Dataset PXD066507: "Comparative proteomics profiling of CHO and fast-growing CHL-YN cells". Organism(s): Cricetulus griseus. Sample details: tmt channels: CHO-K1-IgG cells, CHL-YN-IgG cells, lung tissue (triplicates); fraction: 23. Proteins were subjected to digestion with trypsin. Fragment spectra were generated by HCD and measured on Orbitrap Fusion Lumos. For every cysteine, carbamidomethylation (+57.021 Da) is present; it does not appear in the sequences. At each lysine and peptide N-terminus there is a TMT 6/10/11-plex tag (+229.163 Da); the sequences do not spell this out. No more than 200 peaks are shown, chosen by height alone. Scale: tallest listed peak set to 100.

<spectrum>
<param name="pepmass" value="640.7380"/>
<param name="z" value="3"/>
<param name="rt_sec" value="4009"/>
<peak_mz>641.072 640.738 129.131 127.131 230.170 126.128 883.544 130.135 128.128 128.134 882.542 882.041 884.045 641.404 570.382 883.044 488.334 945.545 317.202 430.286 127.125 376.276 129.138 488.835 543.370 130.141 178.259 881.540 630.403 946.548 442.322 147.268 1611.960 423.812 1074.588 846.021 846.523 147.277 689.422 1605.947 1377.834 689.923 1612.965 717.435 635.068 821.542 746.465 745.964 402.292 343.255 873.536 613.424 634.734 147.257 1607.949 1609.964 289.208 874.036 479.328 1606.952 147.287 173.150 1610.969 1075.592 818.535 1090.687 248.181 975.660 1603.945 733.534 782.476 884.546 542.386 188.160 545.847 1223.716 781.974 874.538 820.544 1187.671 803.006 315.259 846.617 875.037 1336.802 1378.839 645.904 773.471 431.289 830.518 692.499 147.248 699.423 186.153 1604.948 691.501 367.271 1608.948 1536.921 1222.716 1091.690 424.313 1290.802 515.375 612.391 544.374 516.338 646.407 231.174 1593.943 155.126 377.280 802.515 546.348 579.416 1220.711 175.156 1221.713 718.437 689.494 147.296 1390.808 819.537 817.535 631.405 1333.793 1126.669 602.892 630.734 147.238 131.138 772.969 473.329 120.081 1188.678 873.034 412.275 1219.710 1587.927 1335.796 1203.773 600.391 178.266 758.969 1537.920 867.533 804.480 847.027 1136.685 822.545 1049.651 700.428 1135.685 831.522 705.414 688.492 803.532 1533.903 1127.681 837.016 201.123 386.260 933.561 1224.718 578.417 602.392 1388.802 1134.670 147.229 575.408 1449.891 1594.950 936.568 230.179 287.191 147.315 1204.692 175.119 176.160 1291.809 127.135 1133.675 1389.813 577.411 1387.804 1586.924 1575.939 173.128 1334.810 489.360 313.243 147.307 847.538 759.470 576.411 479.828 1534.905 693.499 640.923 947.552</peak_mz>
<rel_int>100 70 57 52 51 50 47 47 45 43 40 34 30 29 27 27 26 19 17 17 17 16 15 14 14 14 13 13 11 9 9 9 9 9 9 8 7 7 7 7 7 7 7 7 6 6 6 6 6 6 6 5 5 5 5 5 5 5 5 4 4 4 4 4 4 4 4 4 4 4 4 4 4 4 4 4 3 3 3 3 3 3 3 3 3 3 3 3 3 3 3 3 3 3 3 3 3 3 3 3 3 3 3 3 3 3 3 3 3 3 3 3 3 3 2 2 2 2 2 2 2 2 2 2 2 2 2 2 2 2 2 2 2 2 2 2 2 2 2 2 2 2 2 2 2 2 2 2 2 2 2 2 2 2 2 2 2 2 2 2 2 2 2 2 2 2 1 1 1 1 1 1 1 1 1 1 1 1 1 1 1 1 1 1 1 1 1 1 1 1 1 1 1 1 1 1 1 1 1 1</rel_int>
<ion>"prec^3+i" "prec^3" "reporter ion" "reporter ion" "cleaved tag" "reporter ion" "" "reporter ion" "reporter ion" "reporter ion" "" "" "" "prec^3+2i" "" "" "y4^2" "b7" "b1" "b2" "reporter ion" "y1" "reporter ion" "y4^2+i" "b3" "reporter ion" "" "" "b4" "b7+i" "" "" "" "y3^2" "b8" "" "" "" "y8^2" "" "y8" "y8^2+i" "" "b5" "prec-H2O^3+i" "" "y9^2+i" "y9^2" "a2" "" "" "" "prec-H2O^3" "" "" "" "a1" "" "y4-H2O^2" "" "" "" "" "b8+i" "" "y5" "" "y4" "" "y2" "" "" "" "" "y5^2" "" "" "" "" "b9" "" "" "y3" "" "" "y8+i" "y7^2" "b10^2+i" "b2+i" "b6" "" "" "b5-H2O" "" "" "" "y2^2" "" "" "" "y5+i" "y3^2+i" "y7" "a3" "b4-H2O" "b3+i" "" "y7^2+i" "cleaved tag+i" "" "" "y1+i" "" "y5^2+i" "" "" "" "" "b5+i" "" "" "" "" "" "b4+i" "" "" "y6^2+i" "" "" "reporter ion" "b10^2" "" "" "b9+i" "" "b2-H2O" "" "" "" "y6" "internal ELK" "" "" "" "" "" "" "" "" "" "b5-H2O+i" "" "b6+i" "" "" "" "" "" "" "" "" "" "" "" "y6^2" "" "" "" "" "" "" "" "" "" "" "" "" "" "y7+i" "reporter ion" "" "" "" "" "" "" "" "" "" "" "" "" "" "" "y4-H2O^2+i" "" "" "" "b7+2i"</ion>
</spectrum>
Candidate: SLLSSLDELKK
Certainty: confident, 99%
Calculated mass: 1919.1912 Da; Error: +0.5 ppm; Explained intensity: 62%; Bonds covered: 10 of 10; Neutral mass: 1919.192 Da